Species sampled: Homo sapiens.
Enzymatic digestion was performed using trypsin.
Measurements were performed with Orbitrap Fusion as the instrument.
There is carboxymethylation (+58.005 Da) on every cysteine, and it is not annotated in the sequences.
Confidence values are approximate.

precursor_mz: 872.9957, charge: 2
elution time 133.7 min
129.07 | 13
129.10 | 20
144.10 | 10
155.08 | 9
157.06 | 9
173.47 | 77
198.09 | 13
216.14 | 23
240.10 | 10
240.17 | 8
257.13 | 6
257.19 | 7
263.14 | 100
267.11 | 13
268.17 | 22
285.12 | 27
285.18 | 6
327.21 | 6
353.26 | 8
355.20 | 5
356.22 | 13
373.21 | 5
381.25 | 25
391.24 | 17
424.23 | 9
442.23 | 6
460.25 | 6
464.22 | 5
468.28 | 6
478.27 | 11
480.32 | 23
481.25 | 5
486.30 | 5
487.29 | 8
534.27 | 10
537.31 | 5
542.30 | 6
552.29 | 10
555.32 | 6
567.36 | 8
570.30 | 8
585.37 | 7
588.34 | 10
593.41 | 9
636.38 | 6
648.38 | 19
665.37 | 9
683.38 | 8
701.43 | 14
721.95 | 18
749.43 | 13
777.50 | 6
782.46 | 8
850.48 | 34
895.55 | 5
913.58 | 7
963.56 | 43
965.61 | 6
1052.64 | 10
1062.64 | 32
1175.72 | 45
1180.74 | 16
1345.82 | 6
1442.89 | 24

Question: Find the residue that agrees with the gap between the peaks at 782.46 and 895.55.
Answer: It works out to 113.09, which fits leucine or isoleucine (L/I) (residue mass 113.08).

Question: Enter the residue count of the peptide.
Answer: Residue count: 18.

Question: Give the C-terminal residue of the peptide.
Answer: F, phenylalanine.

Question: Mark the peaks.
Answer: 263.14 y2 +PF; 391.24 y3 +K; 478.27 y4 +S; 648.38 y6 +GL; 749.43 y7 +T; 850.48 y8 +T; 963.56 y9 +L; 1062.64 y10 +V; 1175.72 y11 +L; 1345.82 y13 +GI; 1442.89 y14 +P; 721.95 y14 2+; 129.07 b2 +GA; 570.30 b7; 683.38 b8 +L; 782.46 b9 +V; 895.55 b10 +L; 198.09 b3-H2O; 285.12 b4-H2O; 552.29 b7-H2O; 665.37 b8-H2O; 155.08 PG internal; 216.14 SK internal; 268.17 PGI internal; 355.20 SPGI internal; 373.21 LTTG internal; 381.25 PGIL internal; 480.32 PGILV internal; 593.41 PGILVL internal

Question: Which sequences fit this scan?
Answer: GASSPGILVLTTGLSKPF
Match probability: 0.99

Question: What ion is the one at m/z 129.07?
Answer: The peak at m/z 129.07 comes from b2, that is, the first 2 residues (GA), charge 1+.

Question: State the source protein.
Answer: Rho guanine nucleotide exchange factor 7 (ARHGEF7, Q14155), residues 390 to 407.

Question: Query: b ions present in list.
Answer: b2, b7, b8, b9 and b10.

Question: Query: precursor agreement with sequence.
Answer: Error -0.1 ppm vs. calculated m/z 872.9958.